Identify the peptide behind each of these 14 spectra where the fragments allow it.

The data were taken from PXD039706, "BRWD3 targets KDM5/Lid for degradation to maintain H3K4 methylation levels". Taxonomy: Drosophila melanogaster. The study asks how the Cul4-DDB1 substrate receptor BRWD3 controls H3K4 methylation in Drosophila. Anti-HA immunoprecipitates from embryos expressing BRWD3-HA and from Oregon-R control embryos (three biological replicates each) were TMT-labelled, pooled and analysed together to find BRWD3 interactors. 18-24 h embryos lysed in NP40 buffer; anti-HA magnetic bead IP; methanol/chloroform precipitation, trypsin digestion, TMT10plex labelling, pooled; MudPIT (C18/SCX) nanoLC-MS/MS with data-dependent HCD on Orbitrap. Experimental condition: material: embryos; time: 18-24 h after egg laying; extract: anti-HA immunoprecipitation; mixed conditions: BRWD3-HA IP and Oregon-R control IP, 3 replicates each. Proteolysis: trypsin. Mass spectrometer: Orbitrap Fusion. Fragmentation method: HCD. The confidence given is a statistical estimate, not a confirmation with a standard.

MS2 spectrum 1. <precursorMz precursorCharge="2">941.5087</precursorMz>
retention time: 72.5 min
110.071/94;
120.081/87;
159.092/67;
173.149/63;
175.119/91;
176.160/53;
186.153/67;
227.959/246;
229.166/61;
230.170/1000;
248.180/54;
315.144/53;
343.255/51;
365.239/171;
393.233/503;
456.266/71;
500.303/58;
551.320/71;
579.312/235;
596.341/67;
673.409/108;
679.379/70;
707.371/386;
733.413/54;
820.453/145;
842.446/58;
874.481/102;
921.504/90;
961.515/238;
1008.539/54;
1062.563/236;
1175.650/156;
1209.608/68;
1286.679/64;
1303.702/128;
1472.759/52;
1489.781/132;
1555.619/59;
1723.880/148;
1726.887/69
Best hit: [TMT6plex]-YWQLTSSNLD[Dehydrated]SK[TMT6plex]
Reliability: 60%
Not ruled out: [TMT6plex]-YWQLTSSNLDS[Dehydrated]K[TMT6plex] (25%)
Peak assignments (best match):
110.071/94 ?;
120.081/87 ?;
159.092/67 Imm-W;
173.149/63 ?;
175.119/91 ?;
176.160/53 ?;
186.153/67 ?;
227.959/246 ?;
229.166/61 ?;
230.170/1000 intact tag;
248.180/54 ?;
315.144/53 int(WQ);
343.255/51 ?;
365.239/171 a(1);
393.233/503 b(1);
456.266/71 ?;
500.303/58 ?;
551.320/71 a(2);
579.312/235 b(2);
596.341/67 ?;
673.409/108 y(4);
679.379/70 a(3);
707.371/386 b(3);
733.413/54 ?;
820.453/145 b(4);
842.446/58 ?;
874.481/102 y(6);
921.504/90 b(5);
961.515/238 y(7);
1008.539/54 b(6);
1062.563/236 y(8);
1175.650/156 y(9);
1209.608/68 b(8);
1286.679/64 y(10)-NH3;
1303.702/128 y(10);
1472.759/52 y(11)-NH3;
1489.781/132 y(11);
1555.619/59 ?;
1723.880/148 ?;
1726.887/69 ?

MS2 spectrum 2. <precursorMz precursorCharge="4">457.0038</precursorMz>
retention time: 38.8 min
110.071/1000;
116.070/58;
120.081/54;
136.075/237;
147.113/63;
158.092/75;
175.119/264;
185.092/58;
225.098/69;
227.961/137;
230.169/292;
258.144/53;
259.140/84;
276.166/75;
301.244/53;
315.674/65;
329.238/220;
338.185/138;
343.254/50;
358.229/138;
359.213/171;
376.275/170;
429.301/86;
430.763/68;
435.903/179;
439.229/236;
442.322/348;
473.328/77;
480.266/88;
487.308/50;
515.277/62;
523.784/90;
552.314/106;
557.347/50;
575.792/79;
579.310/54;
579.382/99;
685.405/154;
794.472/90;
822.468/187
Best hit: [TMT6plex]-Q[Deamidated]VVQHHSQVIYTR
Reliability: 85%
Not ruled out: [TMT6plex]-QVVQ[Deamidated]HHSQVIYTR (10%)
Calculated monoisotopic mass: 1823.9845 Da; Precursor mass error: +0.9 ppm; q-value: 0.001; Taxon: Drosophila melanogaster
Peak assignments (best match):
110.071/1000 Imm-H;
116.070/58 ?;
120.081/54 ?;
136.075/237 Imm-Y;
147.113/63 ?;
158.092/75 y(1)-NH3;
175.119/264 y(1);
185.092/58 ?;
225.098/69 int(HS);
227.961/137 ?;
230.169/292 intact tag;
258.144/53 ?;
259.140/84 y(2)-NH3;
276.166/75 y(2);
301.244/53 ?;
315.674/65 ?;
329.238/220 ?;
338.185/138 ?;
343.254/50 ?;
358.229/138 ?;
359.213/171 b(1);
376.275/170 ?;
429.301/86 ?;
430.763/68 ?;
435.903/179 ?;
439.229/236 y(3);
442.322/348 ?;
473.328/77 ?;
480.266/88 b(6)^2;
487.308/50 ?;
515.277/62 ?;
523.784/90 b(7)^2;
552.314/106 y(4);
557.347/50 b(3);
575.792/79 ?;
579.310/54 ?;
579.382/99 ?;
685.405/154 b(4);
794.472/90 a(5);
822.468/187 b(5)

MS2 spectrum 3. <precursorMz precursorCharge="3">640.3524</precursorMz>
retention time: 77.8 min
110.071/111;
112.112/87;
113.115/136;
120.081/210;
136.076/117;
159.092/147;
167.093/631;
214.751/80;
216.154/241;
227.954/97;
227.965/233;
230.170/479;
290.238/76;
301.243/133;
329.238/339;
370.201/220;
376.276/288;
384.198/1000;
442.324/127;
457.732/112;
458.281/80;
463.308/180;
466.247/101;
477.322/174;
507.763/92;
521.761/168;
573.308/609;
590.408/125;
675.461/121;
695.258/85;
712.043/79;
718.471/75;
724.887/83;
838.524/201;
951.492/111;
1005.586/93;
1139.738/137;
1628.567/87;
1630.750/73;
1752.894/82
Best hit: [TMT6plex]-DLDH[Carbamidomethyl]FQTWLTK[TMT6plex]
Reliability: 75%
Peak assignments:
110.071/111 Imm-H;
112.112/87 ?;
113.115/136 ?;
120.081/210 Imm-F;
136.076/117 ?;
159.092/147 Imm-W;
167.093/631 ?;
214.751/80 ?;
216.154/241 ?;
227.954/97 ?;
227.965/233 ?;
230.170/479 intact tag;
290.238/76 ?;
301.243/133 ?;
329.238/339 ?;
370.201/220 ?;
376.276/288 y(1);
384.198/1000 b(4)^2;
442.324/127 ?;
457.732/112 b(5)^2;
458.281/80 b(2);
463.308/180 ?;
466.247/101 ?;
477.322/174 y(2);
507.763/92 ?;
521.761/168 b(6)^2;
573.308/609 b(3);
590.408/125 y(3);
675.461/121 ?;
695.258/85 ?;
712.043/79 ?;
718.471/75 ?;
724.887/83 ?;
838.524/201 ?;
951.492/111 ?;
1005.586/93 y(6);
1139.738/137 ?;
1628.567/87 ?;
1630.750/73 ?;
1752.894/82 ?

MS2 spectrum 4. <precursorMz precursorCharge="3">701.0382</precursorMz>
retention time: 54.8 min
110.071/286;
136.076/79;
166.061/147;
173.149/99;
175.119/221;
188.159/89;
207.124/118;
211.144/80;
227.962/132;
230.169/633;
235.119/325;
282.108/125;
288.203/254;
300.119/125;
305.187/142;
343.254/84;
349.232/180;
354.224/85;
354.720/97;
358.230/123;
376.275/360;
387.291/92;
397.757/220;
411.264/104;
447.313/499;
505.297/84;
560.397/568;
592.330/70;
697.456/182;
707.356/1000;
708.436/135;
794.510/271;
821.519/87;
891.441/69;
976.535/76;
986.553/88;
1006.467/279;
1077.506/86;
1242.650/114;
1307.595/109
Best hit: [TMT6plex]-AGFSDPSDATEPHLAK[TMT6plex]
Reliability: 99%
Calculated monoisotopic mass: 2100.0893 Da; Precursor mass error: +1.6 ppm; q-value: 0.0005; Taxon: Drosophila melanogaster
Peak assignments:
110.071/286 Imm-H;
136.076/79 ?;
166.061/147 ?;
173.149/99 ?;
175.119/221 ?;
188.159/89 ?;
207.124/118 int(PH-CO);
211.144/80 ?;
227.962/132 ?;
230.169/633 intact tag;
235.119/325 int(PH);
282.108/125 int(SDP-H2O);
288.203/254 ?;
300.119/125 int(SDP);
305.187/142 ?;
343.254/84 ?;
349.232/180 y(4)^2;
354.224/85 ?;
354.720/97 ?;
358.230/123 b(2);
376.275/360 y(1);
387.291/92 ?;
397.757/220 y(5)^2;
411.264/104 ?;
447.313/499 y(2);
505.297/84 b(3);
560.397/568 y(3);
592.330/70 b(4);
697.456/182 y(4);
707.356/1000 b(5);
708.436/135 ?;
794.510/271 y(5);
821.519/87 ?;
891.441/69 b(7);
976.535/76 ?;
986.553/88 ?;
1006.467/279 b(8);
1077.506/86 b(9);
1242.650/114 ?;
1307.595/109 b(11)

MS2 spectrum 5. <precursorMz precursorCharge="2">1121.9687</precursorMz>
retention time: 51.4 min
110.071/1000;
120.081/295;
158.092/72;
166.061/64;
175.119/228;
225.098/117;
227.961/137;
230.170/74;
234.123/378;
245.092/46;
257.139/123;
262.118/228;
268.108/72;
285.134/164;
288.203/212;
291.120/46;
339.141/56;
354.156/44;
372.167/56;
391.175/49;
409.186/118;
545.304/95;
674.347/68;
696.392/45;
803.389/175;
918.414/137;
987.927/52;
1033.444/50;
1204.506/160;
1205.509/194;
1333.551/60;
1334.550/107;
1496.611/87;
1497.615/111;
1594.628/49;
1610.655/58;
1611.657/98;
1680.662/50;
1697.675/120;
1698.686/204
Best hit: NFFHSNYEGNDDEEQEIR
Reliability: 99%
Calculated monoisotopic mass: 2241.9199 Da; Precursor mass error: +1.3 ppm; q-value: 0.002; Taxon: Drosophila melanogaster
Peak assignments:
110.071/1000 Imm-H;
120.081/295 Imm-F;
158.092/72 y(1)-NH3;
166.061/64 ?;
175.119/228 y(1);
225.098/117 int(HS);
227.961/137 ?;
230.170/74 ?;
234.123/378 a(2);
245.092/46 b(2)-NH3;
257.139/123 int(FH-CO);
262.118/228 b(2);
268.108/72 ?;
285.134/164 int(FH);
288.203/212 y(2);
291.120/46 ?;
339.141/56 int(HSN);
354.156/44 int(FHS-H2O);
372.167/56 int(FHS);
391.175/49 b(3)-H2O;
409.186/118 b(3);
545.304/95 y(4);
674.347/68 y(5);
696.392/45 ?;
803.389/175 y(6);
918.414/137 y(7);
987.927/52 ?;
1033.444/50 y(8);
1204.506/160 y(10);
1205.509/194 y(10) M+1;
1333.551/60 y(11);
1334.550/107 ?;
1496.611/87 y(12);
1497.615/111 y(12) M+1;
1594.628/49 ?;
1610.655/58 y(13);
1611.657/98 y(13) M+1;
1680.662/50 y(14)-NH3;
1697.675/120 y(14);
1698.686/204 y(14) M+1

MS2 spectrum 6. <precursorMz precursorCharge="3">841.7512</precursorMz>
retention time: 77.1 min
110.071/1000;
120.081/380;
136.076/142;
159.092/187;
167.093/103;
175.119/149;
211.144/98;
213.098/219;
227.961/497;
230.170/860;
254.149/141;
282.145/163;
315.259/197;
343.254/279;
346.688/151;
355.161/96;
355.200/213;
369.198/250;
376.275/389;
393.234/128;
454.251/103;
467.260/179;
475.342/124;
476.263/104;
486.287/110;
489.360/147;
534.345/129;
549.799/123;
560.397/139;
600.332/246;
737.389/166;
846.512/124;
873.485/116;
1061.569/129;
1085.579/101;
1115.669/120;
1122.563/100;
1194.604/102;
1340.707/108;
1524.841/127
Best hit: [TMT6plex]-QQNHLTFVEFEMELNQER via the M+2 peak
Reliability: 75%
Peak assignments:
110.071/1000 Imm-H;
120.081/380 Imm-F;
136.076/142 ?;
159.092/187 ?;
167.093/103 ?;
175.119/149 y(1);
211.144/98 ?;
213.098/219 ?;
227.961/497 ?;
230.170/860 intact tag;
254.149/141 ?;
282.145/163 ?;
315.259/197 ?;
343.254/279 ?;
346.688/151 ?;
355.161/96 ?;
355.200/213 ?;
369.198/250 b(4)^2;
376.275/389 ?;
393.234/128 ?;
454.251/103 ?;
467.260/179 b(6)-H2O^2;
475.342/124 ?;
476.263/104 b(6)^2;
486.287/110 b(2);
489.360/147 ?;
534.345/129 ?;
549.799/123 b(7)^2;
560.397/139 ?;
600.332/246 b(3);
737.389/166 b(4);
846.512/124 ?;
873.485/116 ?;
1061.569/129 ?;
1085.579/101 ?;
1115.669/120 ?;
1122.563/100 ?;
1194.604/102 ?;
1340.707/108 ?;
1524.841/127 ?

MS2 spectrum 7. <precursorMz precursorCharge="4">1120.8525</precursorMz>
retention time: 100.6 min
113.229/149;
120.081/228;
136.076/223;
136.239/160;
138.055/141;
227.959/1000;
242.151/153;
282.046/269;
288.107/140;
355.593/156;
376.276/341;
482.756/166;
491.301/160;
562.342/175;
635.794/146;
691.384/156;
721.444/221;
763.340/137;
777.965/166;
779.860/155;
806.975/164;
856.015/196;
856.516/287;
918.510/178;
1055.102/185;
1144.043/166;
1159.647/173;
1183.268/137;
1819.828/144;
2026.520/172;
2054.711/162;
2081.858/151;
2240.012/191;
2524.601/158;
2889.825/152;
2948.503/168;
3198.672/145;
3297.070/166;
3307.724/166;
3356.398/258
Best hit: [TMT6plex]-EK[TMT6plex]EILAALNNGVQDATLSNELSETYASLQNIEADK[TMT6plex] via the M+1 peak
Reliability: 50%
Peak assignments:
113.229/149 ?;
120.081/228 ?;
136.076/223 Imm-Y;
136.239/160 ?;
138.055/141 ?;
227.959/1000 ?;
242.151/153 ?;
282.046/269 ?;
288.107/140 ?;
355.593/156 ?;
376.276/341 y(1);
482.756/166 ?;
491.301/160 y(2);
562.342/175 y(3);
635.794/146 ?;
691.384/156 y(4);
721.444/221 ?;
763.340/137 ?;
777.965/166 b(10)^2;
779.860/155 ?;
806.975/164 ?;
856.015/196 b(12)^2;
856.516/287 b(12)^2 M+1;
918.510/178 y(6);
1055.102/185 b(16)-NH3^2;
1144.043/166 ?;
1159.647/173 y(8);
1183.268/137 ?;
1819.828/144 ?;
2026.520/172 ?;
2054.711/162 ?;
2081.858/151 ?;
2240.012/191 ?;
2524.601/158 ?;
2889.825/152 ?;
2948.503/168 ?;
3198.672/145 ?;
3297.070/166 ?;
3307.724/166 ?;
3356.398/258 ?

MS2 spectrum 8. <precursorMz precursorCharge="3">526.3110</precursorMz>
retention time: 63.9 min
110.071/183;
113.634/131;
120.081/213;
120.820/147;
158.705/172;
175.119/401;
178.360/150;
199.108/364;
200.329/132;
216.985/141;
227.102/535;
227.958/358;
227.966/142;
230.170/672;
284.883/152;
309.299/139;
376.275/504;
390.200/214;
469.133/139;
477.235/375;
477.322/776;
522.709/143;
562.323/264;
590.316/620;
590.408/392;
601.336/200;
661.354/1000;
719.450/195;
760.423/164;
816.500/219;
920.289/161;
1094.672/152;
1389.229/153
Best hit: [TMT6plex]-C[Carbamidomethyl]SLAVPEITK[TMT6plex] via the M+1 peak
Reliability: 99%
Calculated monoisotopic mass: 1574.9108 Da; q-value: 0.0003; Taxon: Drosophila melanogaster
Peak assignments:
110.071/183 ?;
113.634/131 ?;
120.081/213 ?;
120.820/147 ?;
158.705/172 ?;
175.119/401 ?;
178.360/150 ?;
199.108/364 int(PE-CO);
200.329/132 ?;
216.985/141 ?;
227.102/535 int(PE);
227.958/358 ?;
227.966/142 ?;
230.170/672 intact tag;
284.883/152 ?;
309.299/139 ?;
376.275/504 y(1);
390.200/214 b(1);
469.133/139 ?;
477.235/375 b(2);
477.322/776 y(2);
522.709/143 ?;
562.323/264 a(3);
590.316/620 b(3);
590.408/392 y(3);
601.336/200 ?;
661.354/1000 b(4);
719.450/195 y(4);
760.423/164 b(5);
816.500/219 y(5);
920.289/161 ?;
1094.672/152 ?;
1389.229/153 ?

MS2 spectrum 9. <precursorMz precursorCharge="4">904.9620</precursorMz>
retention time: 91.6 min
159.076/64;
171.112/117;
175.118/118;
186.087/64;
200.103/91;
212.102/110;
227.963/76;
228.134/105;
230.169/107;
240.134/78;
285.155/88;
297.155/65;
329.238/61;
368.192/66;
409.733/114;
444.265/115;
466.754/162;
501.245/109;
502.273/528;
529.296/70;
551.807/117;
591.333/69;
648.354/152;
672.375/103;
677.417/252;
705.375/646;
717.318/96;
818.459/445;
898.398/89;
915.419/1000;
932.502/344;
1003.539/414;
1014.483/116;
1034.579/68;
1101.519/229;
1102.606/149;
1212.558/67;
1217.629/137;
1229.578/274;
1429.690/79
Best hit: unidentified

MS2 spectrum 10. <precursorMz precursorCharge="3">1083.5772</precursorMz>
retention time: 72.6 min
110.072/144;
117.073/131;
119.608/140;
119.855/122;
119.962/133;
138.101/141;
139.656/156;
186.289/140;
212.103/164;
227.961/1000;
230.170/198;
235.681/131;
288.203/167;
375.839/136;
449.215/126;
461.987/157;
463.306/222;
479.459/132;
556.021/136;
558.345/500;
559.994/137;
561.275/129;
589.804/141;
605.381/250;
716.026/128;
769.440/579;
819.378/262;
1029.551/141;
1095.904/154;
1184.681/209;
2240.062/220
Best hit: [TMT6plex]-NITPNPYNDQTFISQTPSGGPLAAASK[TMT6plex] via the M+1 peak
Reliability: 60%
Peak assignments:
110.072/144 ?;
117.073/131 ?;
119.608/140 ?;
119.855/122 ?;
119.962/133 ?;
138.101/141 ?;
139.656/156 ?;
186.289/140 ?;
212.103/164 int(GGP);
227.961/1000 ?;
230.170/198 intact tag;
235.681/131 ?;
288.203/167 ?;
375.839/136 ?;
449.215/126 ?;
461.987/157 ?;
463.306/222 y(2);
479.459/132 ?;
556.021/136 ?;
558.345/500 b(3);
559.994/137 ?;
561.275/129 ?;
589.804/141 ?;
605.381/250 y(4);
716.026/128 ?;
769.440/579 b(5);
819.378/262 ?;
1029.551/141 b(7);
1095.904/154 ?;
1184.681/209 y(11);
2240.062/220 ?

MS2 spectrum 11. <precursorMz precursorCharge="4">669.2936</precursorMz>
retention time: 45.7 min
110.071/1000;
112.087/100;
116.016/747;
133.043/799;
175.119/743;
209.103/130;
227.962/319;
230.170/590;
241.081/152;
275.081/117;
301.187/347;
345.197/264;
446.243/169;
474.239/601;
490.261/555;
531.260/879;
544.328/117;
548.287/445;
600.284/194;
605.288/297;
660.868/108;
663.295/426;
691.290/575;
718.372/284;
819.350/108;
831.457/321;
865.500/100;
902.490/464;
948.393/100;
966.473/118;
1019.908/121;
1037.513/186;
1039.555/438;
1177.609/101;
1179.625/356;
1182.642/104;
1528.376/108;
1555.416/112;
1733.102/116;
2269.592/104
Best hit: [TMT6plex]-DEGC[Carbamidomethyl]QEC[Carbamidomethyl]NNC[Carbamidomethyl]HHALLDVTDR via the M+2 peak
Reliability: 98%
Calculated monoisotopic mass: 2671.1376 Da; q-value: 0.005
Peak assignments:
110.071/1000 Imm-H;
112.087/100 Imm-R-NH3;
116.016/747 ?;
133.043/799 Imm-C(cam);
175.119/743 y(1);
209.103/130 int(HA);
227.962/319 ?;
230.170/590 intact tag;
241.081/152 ?;
275.081/117 int(C[Carbamidomethyl]N);
301.187/347 ?;
345.197/264 b(1);
446.243/169 a(2);
474.239/601 b(2);
490.261/555 y(4);
531.260/879 b(3);
544.328/117 ?;
548.287/445 ?;
600.284/194 ?;
605.288/297 y(5);
660.868/108 ?;
663.295/426 a(4);
691.290/575 b(4);
718.372/284 y(6);
819.350/108 b(5);
831.457/321 y(7);
865.500/100 ?;
902.490/464 y(8);
948.393/100 b(6);
966.473/118 ?;
1019.908/121 ?;
1037.513/186 ?;
1039.555/438 y(9);
1177.609/101 ?;
1179.625/356 ?;
1182.642/104 ?;
1528.376/108 ?;
1555.416/112 ?;
1733.102/116 ?;
2269.592/104 ?

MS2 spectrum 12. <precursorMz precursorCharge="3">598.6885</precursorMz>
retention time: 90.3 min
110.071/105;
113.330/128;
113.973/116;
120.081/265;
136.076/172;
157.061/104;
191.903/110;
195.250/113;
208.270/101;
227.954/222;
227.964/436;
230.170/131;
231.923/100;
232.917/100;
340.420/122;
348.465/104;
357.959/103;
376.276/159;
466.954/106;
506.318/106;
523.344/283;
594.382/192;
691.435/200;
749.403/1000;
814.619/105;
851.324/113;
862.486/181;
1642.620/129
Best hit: [TMT6plex]-YLQDLLQPAFK[TMT6plex]
Reliability: 99%
Calculated monoisotopic mass: 1793.0493 Da; Precursor mass error: -3.1 ppm; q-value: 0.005; Taxon: Drosophila melanogaster
Peak assignments:
110.071/105 ?;
113.330/128 ?;
113.973/116 ?;
120.081/265 Imm-F;
136.076/172 Imm-Y;
157.061/104 ?;
191.903/110 ?;
195.250/113 ?;
208.270/101 ?;
227.954/222 ?;
227.964/436 ?;
230.170/131 intact tag;
231.923/100 ?;
232.917/100 ?;
340.420/122 ?;
348.465/104 ?;
357.959/103 ?;
376.276/159 y(1);
466.954/106 ?;
506.318/106 b(2);
523.344/283 y(2);
594.382/192 y(3);
691.435/200 y(4);
749.403/1000 b(4);
814.619/105 ?;
851.324/113 ?;
862.486/181 b(5);
1642.620/129 ?

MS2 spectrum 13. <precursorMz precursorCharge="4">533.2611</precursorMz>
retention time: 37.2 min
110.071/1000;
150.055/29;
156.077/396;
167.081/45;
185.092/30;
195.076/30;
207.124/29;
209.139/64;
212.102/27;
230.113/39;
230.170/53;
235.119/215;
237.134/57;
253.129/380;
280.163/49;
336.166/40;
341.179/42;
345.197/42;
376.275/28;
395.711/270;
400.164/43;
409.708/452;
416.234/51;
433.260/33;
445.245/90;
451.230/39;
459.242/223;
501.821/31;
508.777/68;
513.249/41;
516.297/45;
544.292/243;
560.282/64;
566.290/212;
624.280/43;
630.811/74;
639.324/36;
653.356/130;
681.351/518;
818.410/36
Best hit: [TMT6plex]-DAQHHVVDEQTQIM[Oxidation]PH
Reliability: 99%
Calculated monoisotopic mass: 2129.0163 Da; Precursor mass error: -0.5 ppm; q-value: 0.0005; Taxon: Drosophila melanogaster
Peak assignments:
110.071/1000 Imm-H;
150.055/29 ?;
156.077/396 y(1);
167.081/45 ?;
185.092/30 ?;
195.076/30 ?;
207.124/29 ?;
209.139/64 int(HV-CO);
212.102/27 int(QT-H2O);
230.113/39 int(QT);
230.170/53 intact tag;
235.119/215 y(2)-H2O;
237.134/57 int(HV);
253.129/380 y(2);
280.163/49 ?;
336.166/40 y(3)-CH4SO;
341.179/42 b(4)^2;
345.197/42 b(1);
376.275/28 ?;
395.711/270 ?;
400.164/43 y(3);
409.708/452 b(5)^2;
416.234/51 b(2);
433.260/33 ?;
445.245/90 ?;
451.230/39 int(HVVD);
459.242/223 b(6)^2;
501.821/31 ?;
508.777/68 b(7)^2;
513.249/41 y(4);
516.297/45 a(3);
544.292/243 b(3);
560.282/64 ?;
566.290/212 b(8)^2;
624.280/43 y(5)-NH3;
630.811/74 b(9)^2;
639.324/36 ?;
653.356/130 a(4);
681.351/518 b(4);
818.410/36 b(5)

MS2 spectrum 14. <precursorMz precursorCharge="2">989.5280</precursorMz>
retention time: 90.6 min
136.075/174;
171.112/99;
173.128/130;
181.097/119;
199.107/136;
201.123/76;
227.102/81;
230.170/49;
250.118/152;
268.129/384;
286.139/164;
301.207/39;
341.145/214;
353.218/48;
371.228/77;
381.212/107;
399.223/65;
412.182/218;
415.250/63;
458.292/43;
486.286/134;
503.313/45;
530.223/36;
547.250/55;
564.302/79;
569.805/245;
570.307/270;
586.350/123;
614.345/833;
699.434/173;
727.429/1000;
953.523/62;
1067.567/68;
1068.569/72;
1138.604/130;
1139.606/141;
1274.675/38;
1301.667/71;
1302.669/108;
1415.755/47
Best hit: [TMT6plex]-ANAQIPENAYLPTSIF
Reliability: 99%
Calculated monoisotopic mass: 1977.0410 Da; Precursor mass error: +0.2 ppm; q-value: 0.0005; Taxon: Drosophila melanogaster
Peak assignments:
136.075/174 Imm-Y;
171.112/99 int(PT-CO);
173.128/130 int(SI-CO);
181.097/119 int(PT-H2O);
199.107/136 int(PT);
201.123/76 int(SI);
227.102/81 int(PE);
230.170/49 intact tag;
250.118/152 ?;
268.129/384 int(PTS-H2O);
286.139/164 int(PTS);
301.207/39 b(1);
341.145/214 int(PEN);
353.218/48 ?;
371.228/77 ?;
381.212/107 ?;
399.223/65 int(LPTS);
412.182/218 int(PENA);
415.250/63 b(2);
458.292/43 a(3);
486.286/134 b(3);
503.313/45 ?;
530.223/36 ?;
547.250/55 ?;
564.302/79 y(5);
569.805/245 ?;
570.307/270 ?;
586.350/123 a(4);
614.345/833 b(4);
699.434/173 a(5);
727.429/1000 b(5);
953.523/62 b(7);
1067.567/68 b(8);
1068.569/72 b(8) M+1;
1138.604/130 b(9);
1139.606/141 b(9) M+1;
1274.675/38 ?;
1301.667/71 b(10);
1302.669/108 b(10) M+1;
1415.755/47 ?